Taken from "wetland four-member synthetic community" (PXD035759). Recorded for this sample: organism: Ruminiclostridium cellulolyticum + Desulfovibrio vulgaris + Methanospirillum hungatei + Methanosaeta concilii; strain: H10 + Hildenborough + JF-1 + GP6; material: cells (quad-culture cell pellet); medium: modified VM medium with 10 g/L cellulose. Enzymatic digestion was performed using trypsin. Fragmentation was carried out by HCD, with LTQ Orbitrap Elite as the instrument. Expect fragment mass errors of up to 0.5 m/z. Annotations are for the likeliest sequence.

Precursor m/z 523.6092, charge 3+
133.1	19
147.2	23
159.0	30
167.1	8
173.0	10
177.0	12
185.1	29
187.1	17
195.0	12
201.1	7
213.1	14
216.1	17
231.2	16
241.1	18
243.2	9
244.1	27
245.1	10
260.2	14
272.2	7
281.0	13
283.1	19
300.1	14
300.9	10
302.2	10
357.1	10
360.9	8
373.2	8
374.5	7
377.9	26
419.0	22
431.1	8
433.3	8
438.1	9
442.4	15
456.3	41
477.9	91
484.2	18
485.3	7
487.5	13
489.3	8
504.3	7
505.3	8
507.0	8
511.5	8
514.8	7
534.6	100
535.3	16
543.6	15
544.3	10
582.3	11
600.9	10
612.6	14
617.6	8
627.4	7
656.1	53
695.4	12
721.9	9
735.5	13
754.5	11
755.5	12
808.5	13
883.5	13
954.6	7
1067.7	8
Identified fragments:
y1: 147.2
y2: 260.2
y3: 373.2
y3++: 187.1
y5: 617.6
y6: 754.5
y6++: 377.9
y7: 883.5
y7++: 442.4
y8: 954.6
y8++: 477.9
y9: 1067.7
y9++: 534.6
y10++: 627.4
y11++: 656.1
y2-NH3: 243.2
b2-H2O: 241.1
b4-H2O: 484.2
a2: 231.2
immonium W: 159.0
b4-H2O 13C: 485.3
ID: EEGWLAEHMLILK (0.99)
Share of listed intensity explained: 48%
Cleavages seen: 10 of 12
Protein: Phosphoenolpyruvate carboxykinase [GTP] (pckG, B8I519)
Protein's organism: Ruminiclostridium cellulolyticum
Observed mass: 1567.806 Da